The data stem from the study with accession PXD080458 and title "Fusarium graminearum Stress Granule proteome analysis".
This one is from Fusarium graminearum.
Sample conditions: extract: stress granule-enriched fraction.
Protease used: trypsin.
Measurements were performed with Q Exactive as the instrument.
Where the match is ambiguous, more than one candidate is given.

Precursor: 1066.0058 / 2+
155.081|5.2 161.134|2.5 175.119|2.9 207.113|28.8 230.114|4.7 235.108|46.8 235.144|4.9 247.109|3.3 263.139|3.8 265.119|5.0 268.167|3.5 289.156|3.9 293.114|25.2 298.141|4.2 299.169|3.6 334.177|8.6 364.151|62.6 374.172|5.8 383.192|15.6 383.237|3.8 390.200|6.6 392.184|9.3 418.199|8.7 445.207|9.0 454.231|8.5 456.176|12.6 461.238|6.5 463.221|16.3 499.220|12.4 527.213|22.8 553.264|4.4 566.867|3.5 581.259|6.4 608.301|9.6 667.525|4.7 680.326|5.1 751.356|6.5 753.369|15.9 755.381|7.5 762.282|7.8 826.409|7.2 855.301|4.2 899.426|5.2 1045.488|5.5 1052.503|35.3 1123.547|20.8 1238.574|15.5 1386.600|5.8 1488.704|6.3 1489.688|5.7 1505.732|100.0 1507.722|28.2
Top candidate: AYEYVPGLDAPEAFFANEK
Reliability: confident, 99%
PTMs: none
Molecular formula: C100H139N21O31
Intensity explained: 78%
Bond coverage: 12 of 18
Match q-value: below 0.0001
From protein: Allantoin catabolism protein (FUG_LOCUS202889, A0A2H3GH86)
Residues: 148-166
Neutral mass: 2129.997 Da
Order not shown by the fragments: A1-Y2, P6-L8, P11-E12, N17-K19
Fragment ions:
y3	390.200
y4	461.238
y5	608.301
y6	755.381
y7	826.409
y9	1052.503
y10	1123.547
y11	1238.574
y14	1505.732
y14 2+	753.369
b2	235.108
b3	364.151
b4	527.213
y10-H2O 2+	553.264
y14-NH3	1488.704
a2	207.113
a4	499.220
PG internal	155.081
YV-CO internal	235.144
YV internal	263.139
YE-CO internal	265.119
PGL internal	268.167
YE internal	293.114
APE internal	298.141
EYV-H2O internal	374.172
PGLD internal	383.192
EYV internal	392.184
PEAF internal	445.207
PGLDA internal	454.231
YEY internal	456.176